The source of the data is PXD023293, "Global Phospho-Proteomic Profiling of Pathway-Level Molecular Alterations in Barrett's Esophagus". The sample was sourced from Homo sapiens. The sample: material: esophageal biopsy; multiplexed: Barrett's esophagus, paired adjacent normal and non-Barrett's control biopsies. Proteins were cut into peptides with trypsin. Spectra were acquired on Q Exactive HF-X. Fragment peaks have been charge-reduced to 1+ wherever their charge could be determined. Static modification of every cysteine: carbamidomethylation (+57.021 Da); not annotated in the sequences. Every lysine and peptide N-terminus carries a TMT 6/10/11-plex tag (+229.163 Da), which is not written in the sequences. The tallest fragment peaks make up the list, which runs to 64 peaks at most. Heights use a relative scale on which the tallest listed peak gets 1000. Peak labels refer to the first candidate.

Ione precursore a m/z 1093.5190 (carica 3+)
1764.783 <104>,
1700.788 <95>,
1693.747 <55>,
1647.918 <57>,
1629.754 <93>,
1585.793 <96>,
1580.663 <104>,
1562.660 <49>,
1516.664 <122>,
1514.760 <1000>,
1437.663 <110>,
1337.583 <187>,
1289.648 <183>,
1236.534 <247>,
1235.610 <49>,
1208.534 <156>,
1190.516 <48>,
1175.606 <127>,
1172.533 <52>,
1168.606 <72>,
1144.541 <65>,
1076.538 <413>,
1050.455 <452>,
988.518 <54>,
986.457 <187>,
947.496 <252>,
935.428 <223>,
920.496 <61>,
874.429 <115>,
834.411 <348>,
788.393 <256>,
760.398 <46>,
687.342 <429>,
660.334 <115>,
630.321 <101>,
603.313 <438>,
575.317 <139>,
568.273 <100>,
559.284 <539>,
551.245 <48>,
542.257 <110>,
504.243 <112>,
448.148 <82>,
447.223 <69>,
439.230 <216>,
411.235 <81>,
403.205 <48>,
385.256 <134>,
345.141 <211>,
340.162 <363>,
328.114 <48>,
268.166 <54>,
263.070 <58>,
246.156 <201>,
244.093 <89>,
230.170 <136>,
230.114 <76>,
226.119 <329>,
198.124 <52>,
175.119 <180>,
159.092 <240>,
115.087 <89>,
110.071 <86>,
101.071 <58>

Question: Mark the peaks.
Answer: 101.07 (Q immonium), 159.09 (W immonium), 175.12 (y1), 198.12 (PQ-CO internal), 226.12 (PQ internal), 230.11 (TQ internal), 230.17 (intact tag), 244.09 (QD internal), 246.16 (y2), 263.07 (M(ox)D internal), 340.16 (PQN internal), 345.14 (TQD internal), 439.23 (PQNV internal), 447.22 (b2), 448.15 (GQM(ox)D internal), 504.24 (b3), 542.26 (y5-NH3), 559.28 (y5), 568.27 (PQNVE internal), 575.32 (a4), 603.31 (b4), 630.32 (y6), 660.33 (b5), 687.34 (y7), 760.40 (a6), 788.39 (b6), 834.41 (y8), 935.43 (b7), 947.50 (y9), 986.46 (b8-CH4SO), 1050.46 (b8), 1076.54 (y10), 1172.53 (b9-CH4SO), 1175.61 (y11), 1208.53 (a9), 1236.53 (b9), 1289.65 (y12), 1337.58 (b10), 1514.76 (y14), 1516.66 (b12-CH4SO), 1562.66 (b12-H2O), 1580.66 (b12), 1585.79 (y15), 1629.75 (b13-CH4SO), 1693.75 (b13), 1700.79 (b14-CH4SO), 1764.78 (b14)

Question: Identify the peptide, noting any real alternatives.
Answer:
  GCGVGQM(ox)DWTQDLAPQNVELFGAPSEAR (confidence 99%)

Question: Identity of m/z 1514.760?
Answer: The signal at m/z 1514.760 is annotated y14: the last 14 residues (PQNVELFGAPSEAR), charge 1+.

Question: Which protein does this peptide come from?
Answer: 182 kDa tankyrase-1-binding protein (TNKS1BP1, Q9C0C2), residues 1336 to 1363.

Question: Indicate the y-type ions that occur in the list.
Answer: y1, y2, y5, y6, y7, y8, y9, y10, y11, y12, y14 and y15.

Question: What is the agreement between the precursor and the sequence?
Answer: Referenced to the computed m/z of 1093.5184, the error is +0.5 ppm.